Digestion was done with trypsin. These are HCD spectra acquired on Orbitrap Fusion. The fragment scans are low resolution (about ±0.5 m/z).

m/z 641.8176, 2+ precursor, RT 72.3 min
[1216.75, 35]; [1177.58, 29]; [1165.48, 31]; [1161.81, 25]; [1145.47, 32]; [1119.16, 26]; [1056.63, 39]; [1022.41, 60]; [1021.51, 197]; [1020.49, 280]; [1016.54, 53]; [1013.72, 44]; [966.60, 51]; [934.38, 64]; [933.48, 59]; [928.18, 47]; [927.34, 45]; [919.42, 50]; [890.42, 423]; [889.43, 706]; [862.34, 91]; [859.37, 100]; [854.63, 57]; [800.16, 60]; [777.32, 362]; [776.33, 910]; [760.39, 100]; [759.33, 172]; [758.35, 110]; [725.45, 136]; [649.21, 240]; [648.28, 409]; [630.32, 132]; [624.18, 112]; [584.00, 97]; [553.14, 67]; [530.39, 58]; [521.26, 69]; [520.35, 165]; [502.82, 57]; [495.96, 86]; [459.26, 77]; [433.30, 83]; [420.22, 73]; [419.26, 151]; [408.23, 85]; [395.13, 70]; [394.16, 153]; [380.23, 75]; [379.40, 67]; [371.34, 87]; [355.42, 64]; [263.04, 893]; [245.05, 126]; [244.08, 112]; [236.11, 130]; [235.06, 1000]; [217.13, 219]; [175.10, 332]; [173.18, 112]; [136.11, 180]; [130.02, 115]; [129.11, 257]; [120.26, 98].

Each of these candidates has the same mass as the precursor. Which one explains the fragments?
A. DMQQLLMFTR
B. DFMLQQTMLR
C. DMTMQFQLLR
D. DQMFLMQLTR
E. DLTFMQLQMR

Answer: B, DFMLQQTMLR. b and y ions matched to peaks: 3 for A, 10 for B, 2 for C, 5 for D and 2 for E.

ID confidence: high
Assigned peaks: y1 175.10, a2 235.06, b2-H2O 245.05, b2 263.04, b3 394.16, y3 419.26, y4 520.35, y4 M+1 521.26, y5-H2O 630.32, y5 648.28, y6-H2O 758.35, y6-NH3 759.33, y6-NH3 M+1 760.39, y6 776.33, y6 M+1 777.32, y7 889.43, y7 M+1 890.42, y8 1020.49, y8 M+1 1021.51